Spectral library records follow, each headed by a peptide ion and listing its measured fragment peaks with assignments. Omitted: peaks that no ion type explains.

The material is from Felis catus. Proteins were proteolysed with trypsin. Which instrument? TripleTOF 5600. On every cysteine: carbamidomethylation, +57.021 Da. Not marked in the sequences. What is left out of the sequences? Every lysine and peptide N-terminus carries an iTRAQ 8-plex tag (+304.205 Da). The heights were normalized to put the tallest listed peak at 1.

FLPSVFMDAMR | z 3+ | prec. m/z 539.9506
mz:158.09 int:0.12 "y1-17";
mz:175.12 int:0.32 "y1";
mz:284.16 int:0.08 "internal PSV";
mz:289.13 int:0.17 "y2-17";
mz:377.20 int:0.52 "y3";
mz:394.14 int:0.20 "internal FMD";
mz:424.29 int:0.19 "a1";
mz:452.27 int:1.00 "b1";
mz:492.22 int:0.23 "y4";
mz:565.37 int:0.47 "b2";
mz:623.27 int:0.33 "y5";
mz:749.45 int:0.12 "b4";
mz:753.31 int:0.09 "y6-17";
mz:770.33 int:0.47 "y6";
mz:869.39 int:0.09 "y7";
mz:956.43 int:0.12 "y8";
mz:1053.49 int:0.14 "y9"
Match probability: 99%

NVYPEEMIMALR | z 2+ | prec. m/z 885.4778
mz:175.12 int:0.30 "y1";
mz:305.21 int:0.16 "whole tag";
mz:356.14 int:0.13 "internal PEE";
mz:391.26 int:0.14 "a1";
mz:419.25 int:1.00 "b1";
mz:490.29 int:0.12 "y4";
mz:490.32 int:0.29 "a2";
mz:518.31 int:0.38 "b2";
mz:681.38 int:0.40 "b3";
mz:734.40 int:0.18 "y6";
mz:876.95 int:0.19 "parent-17^2+";
mz:907.49 int:0.13 "b5";
mz:1089.53 int:0.30 "y9";
mz:1252.59 int:0.45 "y10";
mz:1351.66 int:0.22 "y11";
mz:1465.68 int:0.50 "b10-17"
Match probability: 99%